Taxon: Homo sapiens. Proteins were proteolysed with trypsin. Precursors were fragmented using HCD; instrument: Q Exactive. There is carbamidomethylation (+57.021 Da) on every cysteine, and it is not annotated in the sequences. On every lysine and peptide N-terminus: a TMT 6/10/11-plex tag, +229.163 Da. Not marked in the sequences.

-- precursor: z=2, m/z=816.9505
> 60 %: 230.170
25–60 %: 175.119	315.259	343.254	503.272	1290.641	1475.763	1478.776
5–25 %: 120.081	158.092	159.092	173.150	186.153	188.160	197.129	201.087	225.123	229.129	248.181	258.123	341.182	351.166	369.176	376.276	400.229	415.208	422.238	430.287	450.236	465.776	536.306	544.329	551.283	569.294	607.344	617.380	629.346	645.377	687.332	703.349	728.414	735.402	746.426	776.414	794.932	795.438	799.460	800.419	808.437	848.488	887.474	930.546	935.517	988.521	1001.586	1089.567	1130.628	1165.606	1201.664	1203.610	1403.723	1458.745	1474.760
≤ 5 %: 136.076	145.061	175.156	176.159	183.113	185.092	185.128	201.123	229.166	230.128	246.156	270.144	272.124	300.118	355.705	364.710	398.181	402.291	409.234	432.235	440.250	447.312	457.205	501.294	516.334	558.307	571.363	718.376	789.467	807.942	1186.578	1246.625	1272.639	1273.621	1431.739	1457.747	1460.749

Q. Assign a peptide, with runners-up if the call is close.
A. LSNTTAIAEAWAR
Probability correct: 0.99
Lower-ranked matches: -

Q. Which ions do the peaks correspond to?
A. 158.092 [y1-NH3] | 159.092 [imm. W] | 175.119 [y1] | 229.129 [y2-NH3] | 230.170 [tag ion] | 246.156 [y2] | 272.124 [internal AEA] | 315.259 [a1] | 343.254 [b1] | 402.291 [a2] | 415.208 [y3-NH3] | 430.287 [b2] | 432.235 [y3] | 503.272 [y4] | 516.334 [a3] | 544.329 [b3] | 617.380 [a4] | 645.377 [b4] | 703.349 [y6] | 728.414 [b5-H2O] | 746.426 [b5] | 807.942 [p-H2O²⁺] | 808.437 [p-NH3²⁺] | 887.474 [y8] | 930.546 [b7] | 988.521 [y9] | 1001.586 [b8] | 1089.567 [y10] | 1130.628 [b9] | 1186.578 [y11-NH3] | 1201.664 [b10] | 1203.610 [y11] | 1272.639 [y12-H2O] | 1273.621 [y12-NH3] | 1290.641 [y12]

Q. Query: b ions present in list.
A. b1, b2, b3, b4, b5, b7, b8, b9 and b10.

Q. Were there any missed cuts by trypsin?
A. Zero.